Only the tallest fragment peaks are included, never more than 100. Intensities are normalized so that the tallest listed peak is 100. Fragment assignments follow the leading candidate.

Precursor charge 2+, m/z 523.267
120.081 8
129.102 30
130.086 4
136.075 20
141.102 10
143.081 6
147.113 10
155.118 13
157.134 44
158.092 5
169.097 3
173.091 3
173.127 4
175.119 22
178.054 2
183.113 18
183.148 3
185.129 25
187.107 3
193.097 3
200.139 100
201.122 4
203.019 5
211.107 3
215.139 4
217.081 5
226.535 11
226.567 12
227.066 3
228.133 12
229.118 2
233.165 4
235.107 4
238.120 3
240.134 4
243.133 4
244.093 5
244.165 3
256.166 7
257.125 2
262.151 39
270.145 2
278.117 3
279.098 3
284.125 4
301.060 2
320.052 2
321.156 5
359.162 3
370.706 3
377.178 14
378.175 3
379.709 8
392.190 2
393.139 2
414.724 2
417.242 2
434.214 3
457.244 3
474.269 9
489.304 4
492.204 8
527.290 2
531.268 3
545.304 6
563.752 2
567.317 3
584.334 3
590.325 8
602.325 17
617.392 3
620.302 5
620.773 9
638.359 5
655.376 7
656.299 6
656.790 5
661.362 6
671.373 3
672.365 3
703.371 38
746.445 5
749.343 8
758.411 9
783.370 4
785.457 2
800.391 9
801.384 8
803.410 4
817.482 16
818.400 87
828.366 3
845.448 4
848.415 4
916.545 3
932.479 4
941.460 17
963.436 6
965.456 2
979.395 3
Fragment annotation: 175.119 y1, 417.242 y3, 474.269 y4, 545.304 y5, 602.325 y6, 703.371 y7, 818.400 y8, 228.133 b2, 158.092 y1-NH3, 457.244 y4-NH3, 527.290 y5-H2O, 800.391 y8-H2O, 211.107 b2-NH3, 200.139 a2
Candidates: {"NIDTGAGLER": "99%"}
Modifications: none
Monoisotopic mass: 1044.5200 Da
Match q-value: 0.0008
Source protein: Alanine--tRNA ligase (alaS, A0AAE5XBR6)
Residues: 223-232
Precursor neutral mass: 1044.519 Da
Order taken from the database: N1-I2, L8-E9

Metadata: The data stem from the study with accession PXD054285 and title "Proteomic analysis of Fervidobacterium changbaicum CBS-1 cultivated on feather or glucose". Organism(s): Fervidobacterium changbaicum. Sample conditions: strain: CBS-1; genome: CP026721. The digestion used trypsin. The mass spectrometer was Orbitrap Exploris 480.